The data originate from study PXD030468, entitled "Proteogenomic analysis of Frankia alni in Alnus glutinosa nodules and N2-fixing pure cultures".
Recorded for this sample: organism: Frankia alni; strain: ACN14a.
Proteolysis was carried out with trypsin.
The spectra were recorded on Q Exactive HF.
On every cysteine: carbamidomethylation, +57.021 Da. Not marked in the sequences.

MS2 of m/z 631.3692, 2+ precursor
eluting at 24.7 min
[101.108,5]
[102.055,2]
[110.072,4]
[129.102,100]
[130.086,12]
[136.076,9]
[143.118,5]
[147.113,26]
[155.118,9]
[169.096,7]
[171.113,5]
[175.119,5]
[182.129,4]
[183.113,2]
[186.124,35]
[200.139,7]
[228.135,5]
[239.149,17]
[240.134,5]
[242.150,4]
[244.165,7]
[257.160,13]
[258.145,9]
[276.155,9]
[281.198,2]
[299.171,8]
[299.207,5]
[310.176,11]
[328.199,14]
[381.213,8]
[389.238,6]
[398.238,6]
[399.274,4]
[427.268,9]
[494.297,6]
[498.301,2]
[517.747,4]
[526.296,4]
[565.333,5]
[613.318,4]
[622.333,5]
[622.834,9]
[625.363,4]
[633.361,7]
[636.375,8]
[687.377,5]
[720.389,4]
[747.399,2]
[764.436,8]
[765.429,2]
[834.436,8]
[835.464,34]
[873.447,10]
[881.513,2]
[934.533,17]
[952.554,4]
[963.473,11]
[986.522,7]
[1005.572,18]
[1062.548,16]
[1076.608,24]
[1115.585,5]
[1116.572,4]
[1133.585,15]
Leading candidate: GKAAVAQAALAYK (confident)
Chemical formula: C57H96N16O16 | Theoretical neutral mass: 1260.7190 Da | Precursor mass error: +3.8 ppm | Matched intensity: 67% | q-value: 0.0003 | Observed mass: 1260.724 Da | Order not shown by the fragments: G1-K2
Fragment annotation: 147.113 y1; 310.176 y2; 381.213 y3; 494.297 y4; 565.333 y5; 636.375 y6; 764.436 y7; 835.464 y8; 934.533 y9; 1005.572 y10; 1076.608 y11; 186.124 b2; 257.160 b3; 328.199 b4; 427.268 b5; 498.301 b6; 881.513 b10; 952.554 b11; 129.102 y1-H2O; 130.086 y1-NH3; 747.399 y7-NH3; 169.096 b2-NH3; 239.149 b3-H2O; 240.134 b3-NH3; 399.274 a5; 143.118 int(AV-CO); 171.113 int(AV); 242.150 int(AAV); 299.171 int(VAQ); 101.108 K immonium; 136.076 Y immonium
Probable second peptide in the scan: KAVENSPFLEK/2 at m/z 631.34, with 200.139 b2; 276.155 y2; 299.207 b3; 389.238 y3; 633.361 y5; 720.389 y6; 834.436 y7; 873.447 b8; 963.473 y8; 1062.548 y9; 1133.585 y10